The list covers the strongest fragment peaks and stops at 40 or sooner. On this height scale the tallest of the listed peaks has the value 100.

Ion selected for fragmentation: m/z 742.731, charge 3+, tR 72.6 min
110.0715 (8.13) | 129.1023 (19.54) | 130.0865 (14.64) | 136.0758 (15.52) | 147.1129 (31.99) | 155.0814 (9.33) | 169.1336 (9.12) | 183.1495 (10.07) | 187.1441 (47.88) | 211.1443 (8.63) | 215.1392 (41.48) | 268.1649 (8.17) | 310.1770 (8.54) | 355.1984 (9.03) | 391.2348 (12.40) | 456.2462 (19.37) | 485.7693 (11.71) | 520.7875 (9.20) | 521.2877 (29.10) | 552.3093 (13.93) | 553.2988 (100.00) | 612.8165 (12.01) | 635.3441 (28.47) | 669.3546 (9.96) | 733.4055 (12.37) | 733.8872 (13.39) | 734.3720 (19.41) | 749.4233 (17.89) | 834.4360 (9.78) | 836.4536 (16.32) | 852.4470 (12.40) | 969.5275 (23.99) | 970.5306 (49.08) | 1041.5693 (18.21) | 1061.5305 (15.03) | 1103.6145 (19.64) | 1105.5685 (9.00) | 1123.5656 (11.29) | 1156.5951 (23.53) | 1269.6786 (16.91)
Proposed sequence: LPPASTPTSPSSPGLSPVPPPDK
P(correct): 0.90
Modified residues: none
Bonds covered: 8 of 22
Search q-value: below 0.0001
Protein match: Serine/threonine-protein phosphatase 2A 56 kDa regulatory subunit beta isoform (Ppp2r5b, Q6PD28)
Protein's organism: Mus musculus
Residues the ladder does not order: L1-P2, P3-S9, P10-S12, P13-L15, P17-V18, P20-D22
Labelled peaks: 147.1129 -> y_1, 456.2462 -> y_4, 553.2988 -> y_5, 749.4233 -> y_7, 836.4536 -> y_8, 1103.6145 -> y_11, 552.3093 -> y_11^2, 211.1443 -> b_2, 852.4470 -> b_9, 1123.5656 -> b_12, 129.1023 -> y_1-H2O, 130.0865 -> y_1-NH3, 635.3441 -> y_6-NH3, 834.4360 -> b_9-H2O, 183.1495 -> a_2, 155.0814 -> PG internal, 268.1649 -> PGL internal, 355.1984 -> SPGL internal, 391.2348 -> PVPP internal

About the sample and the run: Species of origin: Mus musculus. Sample conditions: strain: C57BL/10J; extract: SDS lysate, MED FASP LysC and trypsin digest. Protein cleavage by trypsin. Run on Q Exactive HF, fragmented with HCD.